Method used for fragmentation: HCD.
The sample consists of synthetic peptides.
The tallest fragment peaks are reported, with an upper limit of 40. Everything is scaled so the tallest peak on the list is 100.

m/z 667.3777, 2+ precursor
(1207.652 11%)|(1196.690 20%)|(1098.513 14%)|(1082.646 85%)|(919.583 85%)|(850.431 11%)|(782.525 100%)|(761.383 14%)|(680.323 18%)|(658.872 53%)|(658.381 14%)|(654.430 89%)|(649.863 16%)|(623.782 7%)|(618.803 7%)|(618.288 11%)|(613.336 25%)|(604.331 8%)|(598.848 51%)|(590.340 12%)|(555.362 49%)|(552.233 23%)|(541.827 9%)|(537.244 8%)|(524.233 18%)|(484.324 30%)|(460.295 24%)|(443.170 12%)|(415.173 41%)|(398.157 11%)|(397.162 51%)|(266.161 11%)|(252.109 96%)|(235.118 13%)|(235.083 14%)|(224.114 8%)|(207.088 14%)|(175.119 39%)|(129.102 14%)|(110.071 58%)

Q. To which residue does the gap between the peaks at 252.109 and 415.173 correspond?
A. The spacing of 163.064 matches tyrosine (Y), whose residue mass is 163.063.

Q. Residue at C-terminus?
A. R (arginine).

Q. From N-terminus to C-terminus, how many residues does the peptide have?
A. A total of 11 residues.

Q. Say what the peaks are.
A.
175.119,y1 +R
484.324,y4 +PLV
555.362,y5 +A
654.430,y6 +V
782.525,y7 +K
919.583,y8 +H
460.295,y8^2
1082.646,y9 +Y
541.827,y9^2
1196.690,y10 +N
598.848,y10^2
252.109,b2 +HN
415.173,b3 +Y
552.233,b4 +H
680.323,b5 +K
850.431,b7 +VA
590.340,y10-NH3^2
235.083,b2-NH3
397.162,b3-H2O
761.383,b6-H2O
224.114,a2
524.233,a4
266.161,int(HK)
110.071,H immonium

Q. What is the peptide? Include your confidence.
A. HNYHKVAPLVR (confidence 0.99)